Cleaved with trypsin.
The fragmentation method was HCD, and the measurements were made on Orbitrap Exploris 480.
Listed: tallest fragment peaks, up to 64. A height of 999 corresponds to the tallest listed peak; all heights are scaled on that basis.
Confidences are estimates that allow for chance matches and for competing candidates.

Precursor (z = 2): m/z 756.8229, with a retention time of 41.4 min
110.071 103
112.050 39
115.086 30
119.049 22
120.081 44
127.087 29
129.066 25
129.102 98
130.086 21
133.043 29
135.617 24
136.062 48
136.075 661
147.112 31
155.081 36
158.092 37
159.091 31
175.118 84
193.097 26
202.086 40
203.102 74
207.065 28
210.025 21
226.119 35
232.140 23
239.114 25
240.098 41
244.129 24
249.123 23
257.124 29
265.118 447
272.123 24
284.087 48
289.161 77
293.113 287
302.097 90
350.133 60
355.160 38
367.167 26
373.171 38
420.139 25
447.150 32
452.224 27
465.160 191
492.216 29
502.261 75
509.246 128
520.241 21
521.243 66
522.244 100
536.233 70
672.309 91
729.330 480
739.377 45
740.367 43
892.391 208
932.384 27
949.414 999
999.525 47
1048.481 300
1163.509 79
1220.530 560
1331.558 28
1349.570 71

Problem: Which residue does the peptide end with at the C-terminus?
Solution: R = arginine.

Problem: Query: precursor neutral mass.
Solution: The neutral mass is 1511.631 Da, from (m/z − 1.00728) × 2.

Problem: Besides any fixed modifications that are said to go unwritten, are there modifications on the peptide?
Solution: The answer is no.

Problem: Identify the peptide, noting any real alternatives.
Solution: YEGDVGYGYGYGGR (very strong)

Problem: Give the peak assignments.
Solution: y9 = 949.41; immonium Y = 136.08; y12 = 1220.53; y7 = 729.33; a2 = 265.12; y10 = 1048.48; b2 = 293.11; y8 = 892.39; b4 = 465.16; y5 = 509.25; y6 = 672.31; internal-EGD = 302.10; y1 = 175.12; y11 = 1163.51; y3 = 289.16; y13 = 1349.57; b3 = 350.13; internal-EGD-H2O = 284.09; y1-NH3 = 158.09; b4-H2O = 447.15; y5-NH3 = 492.22; y13-H2O = 1331.56; y4 = 452.22; y9-NH3 = 932.38; internal-GDV = 272.12; y2 = 232.14